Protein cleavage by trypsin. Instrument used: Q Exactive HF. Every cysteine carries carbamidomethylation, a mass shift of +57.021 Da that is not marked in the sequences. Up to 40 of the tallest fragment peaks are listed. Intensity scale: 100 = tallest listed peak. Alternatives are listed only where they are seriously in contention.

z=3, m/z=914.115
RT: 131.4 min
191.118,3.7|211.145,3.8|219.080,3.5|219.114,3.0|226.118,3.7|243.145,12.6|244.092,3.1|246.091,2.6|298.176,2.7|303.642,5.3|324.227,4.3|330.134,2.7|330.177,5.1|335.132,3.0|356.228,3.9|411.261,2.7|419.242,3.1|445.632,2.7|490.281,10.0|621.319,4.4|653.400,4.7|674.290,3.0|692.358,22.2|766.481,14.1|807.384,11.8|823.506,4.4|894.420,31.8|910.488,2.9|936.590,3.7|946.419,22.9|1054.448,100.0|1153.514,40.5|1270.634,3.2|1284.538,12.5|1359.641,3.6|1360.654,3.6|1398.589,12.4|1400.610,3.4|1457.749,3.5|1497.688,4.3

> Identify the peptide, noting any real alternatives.
1. NKSPLLIGLGEGYNMVCSDAMAMIR [0.99]

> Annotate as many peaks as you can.
y3 419.242; y4 490.281; y5 621.319; y6 692.358; y7 807.384; y8 894.420; y9 1054.448; y10 1153.514; y12 1398.589; b2 243.145; b3 330.177; b6 653.400; b7 766.481; b8 823.506; b9 936.590; b2-NH3 226.118; PL internal 211.145; GEG internal 244.092; NM internal 246.091; SPL internal 298.176; PLL internal 324.227; GYN internal 335.132; SPLL internal 411.261

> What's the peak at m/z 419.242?
That's y3 at m/z 419.242, in other words the last 3 residues (MIR), charge 1+.

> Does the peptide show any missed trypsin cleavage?
Missed cleavage count: 1; located after K2.

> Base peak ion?
The peak at m/z 1054.448 is y9: the last 9 residues (CSDAMAMIR), charge 1+.